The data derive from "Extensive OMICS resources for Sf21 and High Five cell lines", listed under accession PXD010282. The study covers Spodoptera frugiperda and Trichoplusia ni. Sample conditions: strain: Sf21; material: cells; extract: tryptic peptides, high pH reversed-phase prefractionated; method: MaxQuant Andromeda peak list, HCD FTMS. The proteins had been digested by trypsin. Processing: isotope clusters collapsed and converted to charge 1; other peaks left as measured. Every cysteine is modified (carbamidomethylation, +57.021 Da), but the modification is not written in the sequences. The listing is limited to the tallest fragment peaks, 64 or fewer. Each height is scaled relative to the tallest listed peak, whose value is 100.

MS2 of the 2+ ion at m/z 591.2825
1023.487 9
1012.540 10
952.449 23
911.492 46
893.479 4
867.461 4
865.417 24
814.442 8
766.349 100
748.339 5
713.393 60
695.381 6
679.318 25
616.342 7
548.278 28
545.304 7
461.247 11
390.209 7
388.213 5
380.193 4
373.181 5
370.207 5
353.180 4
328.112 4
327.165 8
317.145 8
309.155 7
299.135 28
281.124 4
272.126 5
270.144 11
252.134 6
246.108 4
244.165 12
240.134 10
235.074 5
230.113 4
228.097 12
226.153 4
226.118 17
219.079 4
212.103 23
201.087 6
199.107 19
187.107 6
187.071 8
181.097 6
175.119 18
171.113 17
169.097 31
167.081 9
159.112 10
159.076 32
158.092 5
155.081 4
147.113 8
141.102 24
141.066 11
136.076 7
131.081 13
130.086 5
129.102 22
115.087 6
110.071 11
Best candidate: ASASVSMSASGAR (0.99)
Mods: none
Formula: C45H80N16O19S
Calculated monoisotopic mass: 1180.5506 Da
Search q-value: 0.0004
Order taken from the database: A1-S2, S10-A12
Peak identities: 766.35 -> y8, 159.08 -> b2, 169.10 -> int(SV-H2O), 548.28 -> y6, 299.14 -> b4-H2O, 679.32 -> y7, 865.42 -> y9, 212.10 -> b3-H2O, 952.45 -> y10, 175.12 -> y1, 131.08 -> a2, 228.10 -> int(SAS-H2O), 141.07 -> b2-H2O, 461.25 -> y5, 159.11 -> int(SV-CO), 1023.49 -> y11, 317.15 -> b4, 390.21 -> y4, 187.11 -> int(SV), 748.34 -> y8-H2O, 158.09 -> y1-NH3, 373.18 -> y4-NH3, 246.11 -> int(SAS), 219.08 -> int(SM), 230.11 -> b3